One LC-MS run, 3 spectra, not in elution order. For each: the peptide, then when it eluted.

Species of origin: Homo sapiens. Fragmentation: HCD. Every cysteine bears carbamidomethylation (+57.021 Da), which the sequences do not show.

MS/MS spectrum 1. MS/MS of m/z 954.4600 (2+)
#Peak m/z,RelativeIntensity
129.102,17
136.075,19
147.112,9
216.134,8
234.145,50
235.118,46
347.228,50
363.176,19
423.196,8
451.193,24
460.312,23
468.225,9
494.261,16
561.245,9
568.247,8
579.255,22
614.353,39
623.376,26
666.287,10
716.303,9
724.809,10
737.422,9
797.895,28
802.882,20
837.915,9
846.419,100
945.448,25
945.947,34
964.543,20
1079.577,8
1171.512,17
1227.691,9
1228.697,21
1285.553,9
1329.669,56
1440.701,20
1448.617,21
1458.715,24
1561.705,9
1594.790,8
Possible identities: {"DTPHQSYDNLNYILSK": "near certain"}
Assignments: y14++ 846.419 | y11 1329.669 | y3 347.228 | y2 234.145 | int PH 235.118 | precursor-NH3++ 945.947 | y13++ 797.895 | y5 623.376 | precursor-H2O++ 945.448 | b4 451.193 | y4 460.312 | b5 579.255 | b12 1448.617 | y8 964.543 | y12-NH3 1440.701 | immonium Y 136.075 | int PHQ 363.176 | b10 1171.512 | y1-H2O 129.102 | b6 666.287 | b12++ 724.809 | y6 737.422 | y14-NH3++ 837.915 | b11 1285.553 | y1 147.112 | b5-H2O 561.245 | b12-NH3++ 716.303 | b13 1561.705 | a4 423.196 | y13 1594.790 | y9 1079.577 | y2-H2O 216.134
Retention time: 43.9 min

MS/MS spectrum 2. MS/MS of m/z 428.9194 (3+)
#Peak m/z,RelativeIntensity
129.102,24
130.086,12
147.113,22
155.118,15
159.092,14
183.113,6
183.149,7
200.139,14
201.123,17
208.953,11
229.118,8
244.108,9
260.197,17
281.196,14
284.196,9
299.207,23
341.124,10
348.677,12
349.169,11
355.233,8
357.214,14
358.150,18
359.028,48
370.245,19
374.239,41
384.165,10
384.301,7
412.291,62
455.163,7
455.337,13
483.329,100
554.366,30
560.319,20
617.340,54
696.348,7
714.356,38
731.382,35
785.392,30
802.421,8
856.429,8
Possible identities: {"KAVLAANGWNLK": "near certain"}
Assignments: b5 483.329 | b4 412.291 | y5 617.340 | y3 374.239 | y6-NH3 714.356 | y6 731.382 | b6 554.366 | y7-NH3 785.392 | y1-H2O 129.102 | b3 299.207 | y1 147.113 | y4 560.319 | int NGW 358.150 | y2 260.197 | b3-H2O 281.196 | b2 200.139 | y3-NH3 357.214 | immonium W 159.092 | a5 455.337 | y1-NH3 130.086 | int GW 244.108 | int AVL 284.196 | int AVLA 355.233 | y8-NH3 856.429 | y7 802.421 | b2-NH3 183.113
Retention time: 38.4 min

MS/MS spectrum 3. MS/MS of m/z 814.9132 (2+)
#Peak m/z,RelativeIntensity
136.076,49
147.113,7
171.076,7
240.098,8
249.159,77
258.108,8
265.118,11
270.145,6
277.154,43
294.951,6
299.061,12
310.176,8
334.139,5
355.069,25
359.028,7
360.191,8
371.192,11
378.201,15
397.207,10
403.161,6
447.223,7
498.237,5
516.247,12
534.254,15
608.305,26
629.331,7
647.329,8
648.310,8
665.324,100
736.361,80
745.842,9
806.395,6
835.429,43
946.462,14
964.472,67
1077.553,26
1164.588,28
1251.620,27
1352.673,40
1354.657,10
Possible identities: {"IYTSSIEVAGPNSYK": "near certain"}
Assignments: y6 665.324 | y7 736.361 | a2 249.159 | y9 964.472 | immonium Y 136.076 | y8 835.429 | b2 277.154 | y13 1352.673 | y11 1164.588 | y12 1251.620 | y5 608.305 | y10 1077.553 | b5-H2O 534.254 | b3 378.201 | y9-H2O 946.462 | int YT 265.118 | y3 397.207 | b3-H2O 360.191 | y2 310.176 | y1 147.113 | b4-H2O 447.223 | precursor-NH3++ 806.395
Retention time: 36.7 min